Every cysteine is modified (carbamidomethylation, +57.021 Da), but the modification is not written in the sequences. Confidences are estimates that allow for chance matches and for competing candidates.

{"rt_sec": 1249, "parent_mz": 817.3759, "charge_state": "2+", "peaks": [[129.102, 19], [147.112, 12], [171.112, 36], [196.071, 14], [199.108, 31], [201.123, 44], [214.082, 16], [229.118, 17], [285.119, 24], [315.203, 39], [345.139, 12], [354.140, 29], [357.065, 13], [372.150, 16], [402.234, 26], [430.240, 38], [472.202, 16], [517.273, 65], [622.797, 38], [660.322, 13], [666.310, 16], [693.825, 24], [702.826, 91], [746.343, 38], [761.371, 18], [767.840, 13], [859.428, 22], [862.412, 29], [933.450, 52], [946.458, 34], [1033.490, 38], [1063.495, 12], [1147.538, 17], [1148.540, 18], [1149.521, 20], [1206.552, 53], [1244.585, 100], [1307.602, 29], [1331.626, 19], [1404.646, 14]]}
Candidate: GSSASPNSSINDSPASR 99%
Modified residues: none
Molecular formula: C63H104N22O29
Precursor error: +2.0 ppm
Bond coverage: 9 of 16
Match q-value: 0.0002
Species: Sparus aurata
Residues whose order the peaks leave open: G1-A4, N11-D12, P14-R17
Annotated peaks:
m/z 201.123: internal SI
m/z 214.082: b3-H2O
m/z 285.119: b4-H2O
m/z 372.150: b5-H2O
m/z 430.240: y4
m/z 517.273: y5
m/z 622.797: y12(2+)
m/z 666.310: y13(2+)
m/z 746.343: y7
m/z 859.428: y8
m/z 946.458: y9
m/z 1033.490: y10
m/z 1147.538: y11
m/z 1148.540: y11+i
m/z 1244.585: y12
m/z 1331.626: y13

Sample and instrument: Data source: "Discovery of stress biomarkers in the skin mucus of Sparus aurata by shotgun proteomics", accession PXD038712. The analysed material came from Sparus aurata. The sample: material: skin mucus; treatment: hypoxia. The peptides result from digestion with trypsin. The experiment used Q Exactive as its mass spectrometer.